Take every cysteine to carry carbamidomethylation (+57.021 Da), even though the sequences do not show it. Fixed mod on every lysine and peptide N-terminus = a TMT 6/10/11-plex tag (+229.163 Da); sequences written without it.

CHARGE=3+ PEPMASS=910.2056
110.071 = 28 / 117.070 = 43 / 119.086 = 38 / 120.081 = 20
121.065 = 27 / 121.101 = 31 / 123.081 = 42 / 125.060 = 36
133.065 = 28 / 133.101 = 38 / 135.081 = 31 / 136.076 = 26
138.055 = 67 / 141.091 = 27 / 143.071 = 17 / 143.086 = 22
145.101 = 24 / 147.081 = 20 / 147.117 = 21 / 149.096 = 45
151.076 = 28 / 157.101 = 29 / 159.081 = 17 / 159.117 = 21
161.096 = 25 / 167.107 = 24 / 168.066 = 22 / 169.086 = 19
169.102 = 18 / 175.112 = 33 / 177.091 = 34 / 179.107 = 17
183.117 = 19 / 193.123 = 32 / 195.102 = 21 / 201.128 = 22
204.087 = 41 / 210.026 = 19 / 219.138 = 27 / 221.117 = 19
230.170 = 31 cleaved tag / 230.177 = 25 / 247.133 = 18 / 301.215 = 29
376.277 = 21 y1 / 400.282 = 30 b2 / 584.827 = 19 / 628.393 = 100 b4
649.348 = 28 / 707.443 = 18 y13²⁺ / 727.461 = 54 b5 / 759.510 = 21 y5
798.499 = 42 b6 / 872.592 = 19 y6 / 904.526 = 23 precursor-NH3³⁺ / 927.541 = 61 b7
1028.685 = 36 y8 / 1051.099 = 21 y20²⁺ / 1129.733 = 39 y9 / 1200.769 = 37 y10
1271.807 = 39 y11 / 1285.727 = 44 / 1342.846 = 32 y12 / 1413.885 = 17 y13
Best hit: AVLDVAETGTEAAAATGVIGGIRK - secure, 99%
Modifications: only the fixed ones
Elemental formula: C113[13C]8H208N30[15N]2O38
Intensity explained: 33%
Bond coverage: 14 of 23
From protein: Serine protease inhibitor A3K (Serpina3k, P07759)
Location: 361-384

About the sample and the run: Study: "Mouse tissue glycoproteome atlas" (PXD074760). The sample material stems from Mus musculus. Sample conditions: strain: C57BL/6N; material: small intestine; extract: glycopeptide enriched (ZIC-HILIC); sex: 5 male and 5 female mice plus pooled reference in one TMT set. Proteolytic enzyme: trypsin. The spectra come from Orbitrap Exploris 240, and fragmentation was by HCD.